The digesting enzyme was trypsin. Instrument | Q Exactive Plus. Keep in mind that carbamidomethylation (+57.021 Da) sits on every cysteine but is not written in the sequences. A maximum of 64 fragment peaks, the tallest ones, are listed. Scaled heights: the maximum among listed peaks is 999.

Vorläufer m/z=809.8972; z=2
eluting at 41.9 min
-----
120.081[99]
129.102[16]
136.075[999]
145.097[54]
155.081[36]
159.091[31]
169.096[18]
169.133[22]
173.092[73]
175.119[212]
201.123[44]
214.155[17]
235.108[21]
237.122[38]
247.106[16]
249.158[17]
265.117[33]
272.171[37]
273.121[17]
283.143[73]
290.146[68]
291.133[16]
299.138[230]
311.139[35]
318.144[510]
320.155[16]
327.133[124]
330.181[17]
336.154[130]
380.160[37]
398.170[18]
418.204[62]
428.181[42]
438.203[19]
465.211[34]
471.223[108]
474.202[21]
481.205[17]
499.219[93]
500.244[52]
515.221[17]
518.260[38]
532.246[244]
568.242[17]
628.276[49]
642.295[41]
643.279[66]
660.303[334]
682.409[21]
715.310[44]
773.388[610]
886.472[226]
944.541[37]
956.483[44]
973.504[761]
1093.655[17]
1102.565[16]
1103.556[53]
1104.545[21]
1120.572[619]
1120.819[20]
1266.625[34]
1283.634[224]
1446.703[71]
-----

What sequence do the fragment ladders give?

Taking the precursor at m/z 809.8972 with its charge of 2+, we get a neutral mass of 1617.780 Da.

y series, reading in from the C-terminus, initial value water plus a proton (19.018):
y1 175.119: +156.101 = R
y2 290.146: +115.027 = D
y3 418.204: +128.058 = Q
y4 532.246: +114.042 = N
y5 660.303: +128.057 = Q
y6 773.388: +113.085 = L/I
y7 886.472: +113.084 = L/I
y8 973.504: +87.032 = S
y9 1120.572: +147.068 = F
y10 1283.634: +163.062 = Y
y11 1446.703: +163.069 = Y
Interval from the last y ion to the full peptide (MH+): 172.08 = a gap (could be A + T, in either order)

In the b series, reading runs from the N-terminus and begins at a proton (1.007):
b2 173.092: +172.085 = a gap (could be A + T, in either order)
b3 336.154: +163.062 = Y
b4 499.219: +163.065 = Y

These singly charged ions give only part of the sequence: <172.085>YYFSLLQNQDR. Any L could be I.

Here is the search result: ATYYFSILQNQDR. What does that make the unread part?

172.085: AT, 172.085 by calculation
Its calculated mass is 1617.779 Da, and the precursor gives 1617.780.

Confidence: firm, 99%
Marked peaks: 175.12: y1, 290.15: y2, 418.20: y3, 532.25: y4, 660.30: y5, 773.39: y6, 886.47: y7, 973.50: y8, 1120.57: y9, 1283.63: y10, 1446.70: y11, 173.09: b2, 336.15: b3, 499.22: b4, 273.12: y2-17, 515.22: y4-17, 642.30: y5-18, 643.28: y5-17, 956.48: y8-17, 1102.57: y9-18, 155.08: b2-18, 318.14: b3-18, 481.21: b4-18, 628.28: b5-18, 715.31: b6-18, 145.10: a2, 471.22: a4, 201.12: int(SI), 235.11: int(FS), 237.12: int(TY-28), 247.11: int(TY-18), 265.12: int(TY), 283.14: int(YF-28), 299.14: int(YY-28), 311.14: int(YF), 327.13: int(YY), 380.16: int(YFS-18), 398.17: int(YFS), 428.18: int(TYY), 474.20: int(YYF), 120.08: imm F, 136.08: imm Y